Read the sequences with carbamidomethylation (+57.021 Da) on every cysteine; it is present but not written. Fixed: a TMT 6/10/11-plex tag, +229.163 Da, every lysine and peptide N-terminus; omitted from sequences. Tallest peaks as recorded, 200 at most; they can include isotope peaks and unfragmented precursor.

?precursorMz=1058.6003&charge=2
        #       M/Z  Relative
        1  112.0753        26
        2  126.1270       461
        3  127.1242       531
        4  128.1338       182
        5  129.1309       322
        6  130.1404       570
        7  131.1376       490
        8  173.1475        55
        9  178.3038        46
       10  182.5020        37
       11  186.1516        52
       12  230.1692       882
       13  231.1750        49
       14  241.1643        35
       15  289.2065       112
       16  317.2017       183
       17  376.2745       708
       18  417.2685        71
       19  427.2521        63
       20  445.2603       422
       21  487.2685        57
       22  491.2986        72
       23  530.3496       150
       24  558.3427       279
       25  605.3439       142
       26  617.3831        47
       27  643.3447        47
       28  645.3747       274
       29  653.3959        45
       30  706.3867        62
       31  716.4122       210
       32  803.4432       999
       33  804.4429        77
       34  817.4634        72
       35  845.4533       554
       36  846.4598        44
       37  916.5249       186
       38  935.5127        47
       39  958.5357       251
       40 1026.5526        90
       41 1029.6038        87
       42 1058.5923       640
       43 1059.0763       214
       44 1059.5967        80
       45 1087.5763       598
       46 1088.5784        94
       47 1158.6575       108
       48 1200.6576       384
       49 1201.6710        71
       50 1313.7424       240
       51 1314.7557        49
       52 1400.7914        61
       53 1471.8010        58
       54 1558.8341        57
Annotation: 126.1270 is tag reporter, 127.1242 is tag reporter, 128.1338 is tag reporter, 129.1309 is tag reporter, 130.1404 is tag reporter, 131.1376 is tag reporter, 230.1692 is whole tag, 231.1750 is whole tag isotope, 289.2065 is a1, 317.2017 is b1, 376.2745 is y1, 417.2685 is a2, 427.2521 is b2-H2O, 445.2603 is b2, 491.2986 is y2, 530.3496 is a3, 558.3427 is b3, 605.3439 is y3, 617.3831 is a4, 645.3747 is b4, 706.3867 is y4, 716.4122 is b5, 803.4432 is y5, 804.4429 is y5 isotope, 817.4634 is a6, 845.4533 is b6, 846.4598 is b6 isotope, 916.5249 is y6, 958.5357 is b7, 1029.6038 is y7, 1058.5923 is precursor(2+), 1087.5763 is b8, 1088.5784 is b8 isotope, 1158.6575 is y8, 1200.6576 is b9, 1201.6710 is b9 isotope, 1313.7424 is b10, 1314.7557 is b10 isotope, 1400.7914 is y10, 1471.8010 is y11, 1558.8341 is y12
Interpretation: SQISAEIELLPTNDK - 0.99
Precursor error: +1.5 ppm; Cleavages seen: 14 of 14; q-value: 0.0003; Precursor neutral mass: 2115.186 Da; Peptide ends: one end was not made by the enzyme

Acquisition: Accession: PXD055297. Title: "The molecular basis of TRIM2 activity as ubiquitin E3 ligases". Species listed for the study: Homo sapiens and Mus musculus. Conditions of this sample: method: TMT isobaric labelling, high pH reversed-phase fractionation, nanoLC-MS/MS DDA; fraction: fraction 11. Proteins were digested with trypsin. Spectra were acquired by HCD fragmentation.